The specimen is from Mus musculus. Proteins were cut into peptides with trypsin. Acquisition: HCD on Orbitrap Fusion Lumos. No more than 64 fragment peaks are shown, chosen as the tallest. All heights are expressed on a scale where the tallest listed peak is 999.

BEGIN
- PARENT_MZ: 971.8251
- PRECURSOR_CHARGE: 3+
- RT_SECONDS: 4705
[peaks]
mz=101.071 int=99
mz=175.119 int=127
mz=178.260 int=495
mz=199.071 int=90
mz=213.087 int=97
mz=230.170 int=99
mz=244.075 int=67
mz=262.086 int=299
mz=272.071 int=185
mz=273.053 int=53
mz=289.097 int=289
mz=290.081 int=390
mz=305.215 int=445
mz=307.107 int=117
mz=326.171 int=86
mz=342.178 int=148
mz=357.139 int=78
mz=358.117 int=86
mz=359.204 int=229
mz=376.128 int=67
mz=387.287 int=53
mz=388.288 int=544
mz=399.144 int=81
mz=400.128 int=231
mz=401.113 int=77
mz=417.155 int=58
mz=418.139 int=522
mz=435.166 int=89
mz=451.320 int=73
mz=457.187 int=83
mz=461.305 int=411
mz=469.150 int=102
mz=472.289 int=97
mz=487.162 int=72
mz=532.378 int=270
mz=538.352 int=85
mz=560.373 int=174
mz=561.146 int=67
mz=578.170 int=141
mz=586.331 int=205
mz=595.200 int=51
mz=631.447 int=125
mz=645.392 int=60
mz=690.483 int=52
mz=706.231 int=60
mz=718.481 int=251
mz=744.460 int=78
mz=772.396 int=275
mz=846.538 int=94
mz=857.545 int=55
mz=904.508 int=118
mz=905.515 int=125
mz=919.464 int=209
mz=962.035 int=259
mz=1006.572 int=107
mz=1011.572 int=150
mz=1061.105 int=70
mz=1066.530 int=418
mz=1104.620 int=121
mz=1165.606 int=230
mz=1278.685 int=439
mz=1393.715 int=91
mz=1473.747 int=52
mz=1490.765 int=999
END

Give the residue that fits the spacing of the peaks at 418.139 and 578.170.
A residue mass of 160.031, that of cysteine (C) with carbamidomethylation, matches the observed gap of 160.031.

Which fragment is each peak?
175.119 is y1+, 359.204 is y3+, 472.289 is y4+, 586.331 is y5+, 772.396 is y7+, 919.464 is y8+, 1066.530 is y9+, 1165.606 is y10+, 1278.685 is y11+, 1393.715 is y12+, 1490.765 is y13+, 962.035 is y14++, 1011.572 is y15++, 1061.105 is y16++, 1104.620 is y17++, 290.081 is b2+, 418.139 is b3+, 578.170 is b4+, 706.231 is b5+, 342.178 is y3-NH3+, 1473.747 is y13-NH3+, 272.071 is b2-H2O+, 400.128 is b3-H2O+, 401.113 is b3-NH3+, 561.146 is b4-NH3+, 262.086 is a2+, 213.087 is internal PD, 289.097 is internal QC(+57.02), 326.171 is internal PDI, 358.117 is internal C(+57.02)QS-H2O, 376.128 is internal C(+57.02)QS, 417.155 is internal QC(+57.02)Q, 532.378 is internal VK(+304.21), 631.447 is internal VVK(+304.21), 645.392 is internal K(+304.21)PD, 718.481 is internal SVVK(+304.21), 744.460 is internal VK(+304.21)PD, 101.071 is immonium Q, 305.215 is cleaved tag

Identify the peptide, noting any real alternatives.
C(+57.02)EQC(+57.02)QSVVK(+304.21)PDIVFFGENLPSR
Match confidence: very high

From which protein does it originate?
NAD-dependent protein deacetylase sirtuin-2 (Sirt2, Q8VDQ8), residues 221 to 242.

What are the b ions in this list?
b2, b3, b4 and b5.

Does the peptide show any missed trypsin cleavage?
There are none.

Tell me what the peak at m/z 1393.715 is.
That peak, m/z 1393.715, is y12+: the last 12 residues (DIVFFGENLPSR), charge 1+.